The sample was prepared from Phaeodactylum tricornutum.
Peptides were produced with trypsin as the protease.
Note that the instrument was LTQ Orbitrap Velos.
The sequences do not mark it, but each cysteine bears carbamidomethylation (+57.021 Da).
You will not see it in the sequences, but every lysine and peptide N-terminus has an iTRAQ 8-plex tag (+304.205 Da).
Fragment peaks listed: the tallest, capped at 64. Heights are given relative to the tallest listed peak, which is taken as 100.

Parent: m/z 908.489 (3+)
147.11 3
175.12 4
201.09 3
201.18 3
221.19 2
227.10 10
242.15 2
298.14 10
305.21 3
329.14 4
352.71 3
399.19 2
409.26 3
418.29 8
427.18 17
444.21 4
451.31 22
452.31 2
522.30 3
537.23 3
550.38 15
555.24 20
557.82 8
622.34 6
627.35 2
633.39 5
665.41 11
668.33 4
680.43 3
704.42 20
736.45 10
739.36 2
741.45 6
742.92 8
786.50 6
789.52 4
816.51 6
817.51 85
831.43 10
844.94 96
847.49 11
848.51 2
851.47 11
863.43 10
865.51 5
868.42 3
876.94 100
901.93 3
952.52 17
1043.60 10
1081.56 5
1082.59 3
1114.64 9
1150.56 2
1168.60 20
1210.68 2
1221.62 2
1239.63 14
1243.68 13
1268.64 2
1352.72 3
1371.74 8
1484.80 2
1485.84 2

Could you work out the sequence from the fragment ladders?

A neutral mass of 2722.445 Da follows from the precursor at m/z 908.489 with charge 3+.

y ladder, read from the C-terminal end, beginning with water plus a proton (19.018):
y1 451.31: +432.29 = K(+304.21)
y2 550.38: +99.07 = V
y3 665.41: +115.03 = D
y4 736.45: +71.04 = A
y5 851.47: +115.02 = D
y6 952.52: +101.05 = T
y7 1081.56: +129.04 = E
y8 1168.60: +87.04 = S
y9 1239.63: +71.03 = A
y10 1352.72: +113.09 = L/I
The whole peptide (MH+) lies 1370.73 above the last y ion, matching an unassigned stretch

Start at 1.007 (a proton) and follow the b series from the N-terminus:
b1 418.29: +417.28 = L/I with the terminal +304.21
b3 633.39: +215.10 = a gap consistent with N + T, or Q + S
b4 704.42: +71.03 = A
b5 817.51: +113.09 = L/I
b7 1043.60: +226.09 = a gap consistent with E + P
b8 1114.64: +71.04 = A
b9 1243.68: +129.04 = E
b10 1371.74: +128.06 = Q

Sequence with mass gaps: L(215.10 Da)AL(226.09 Da)AEQLASETDADVK. Mass does not tell L from I, so L stands for either.

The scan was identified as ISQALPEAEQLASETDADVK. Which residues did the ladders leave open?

215.10: SQ, 215.091 by calculation
226.09: PE, 226.095 by calculation
Its calculated mass is 2722.449 Da, and the precursor gives 2722.445.

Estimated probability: 0.99
Peak annotations: int. EA (201.09), int. PE (227.10), int. QL (242.15), int. PEA (298.14), int. AEQ (329.14), b1 (418.29), int. PEAE (427.18), y1 (451.31), y2 (550.38), int. PEAEQ (555.24), b3 (633.39), y3 (665.41), int. PEAEQL (668.33), b4 (704.42), y4 (736.45), b5 (817.51), y5 (851.47), y6 (952.52), b7 (1043.60), y7 (1081.56), b8 (1114.64), y8 (1168.60), y9-H2O (1221.62), y9 (1239.63), b9 (1243.68), y10 (1352.72), b10 (1371.74)